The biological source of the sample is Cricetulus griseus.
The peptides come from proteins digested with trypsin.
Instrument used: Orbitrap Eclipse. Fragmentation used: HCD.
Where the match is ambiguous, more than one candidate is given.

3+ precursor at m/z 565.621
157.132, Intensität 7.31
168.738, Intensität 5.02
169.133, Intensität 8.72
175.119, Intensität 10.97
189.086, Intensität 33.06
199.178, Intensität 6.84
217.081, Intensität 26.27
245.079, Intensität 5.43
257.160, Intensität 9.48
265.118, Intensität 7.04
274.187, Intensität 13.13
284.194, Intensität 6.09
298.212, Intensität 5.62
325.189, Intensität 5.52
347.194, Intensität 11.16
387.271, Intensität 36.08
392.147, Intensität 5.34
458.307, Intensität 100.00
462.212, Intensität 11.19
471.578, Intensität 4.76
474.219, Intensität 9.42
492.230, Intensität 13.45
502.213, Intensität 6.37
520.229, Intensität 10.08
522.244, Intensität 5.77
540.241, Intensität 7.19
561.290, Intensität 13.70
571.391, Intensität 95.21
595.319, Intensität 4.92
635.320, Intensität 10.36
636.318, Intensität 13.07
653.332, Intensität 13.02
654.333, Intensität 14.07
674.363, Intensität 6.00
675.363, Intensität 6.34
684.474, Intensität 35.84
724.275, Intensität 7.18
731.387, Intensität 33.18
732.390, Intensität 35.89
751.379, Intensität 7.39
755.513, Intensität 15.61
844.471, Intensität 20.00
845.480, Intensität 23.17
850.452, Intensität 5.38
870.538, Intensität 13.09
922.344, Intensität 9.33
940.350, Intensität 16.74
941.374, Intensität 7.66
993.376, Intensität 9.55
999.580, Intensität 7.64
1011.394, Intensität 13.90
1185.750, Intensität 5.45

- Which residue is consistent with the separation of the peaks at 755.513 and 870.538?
  Gap 115.025: aspartate (D), residue mass 115.027.

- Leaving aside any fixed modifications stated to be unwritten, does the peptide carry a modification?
  Nope.

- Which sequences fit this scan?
  1) SETSGSFEDALLAIVR [secure]

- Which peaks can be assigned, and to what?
  458.307	y4
571.391	y5
387.271	y3
684.474	y6
731.387	y14-17^2+
189.086	a2
217.081	b2
940.350	b9
755.513	y7
1011.394	b10
274.187	y2
870.538	y8
175.119	y1
993.376	b10-18
257.160	y2-17
922.344	b9-18
999.580	y9
284.194	internal AIV
298.212	internal ALL
245.079	internal ED
392.147	internal FED

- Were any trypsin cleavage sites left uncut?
  Count: 0.

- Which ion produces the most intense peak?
  The m/z 458.307 peak is y4, meaning the last 4 residues (AIVR), charge 1+.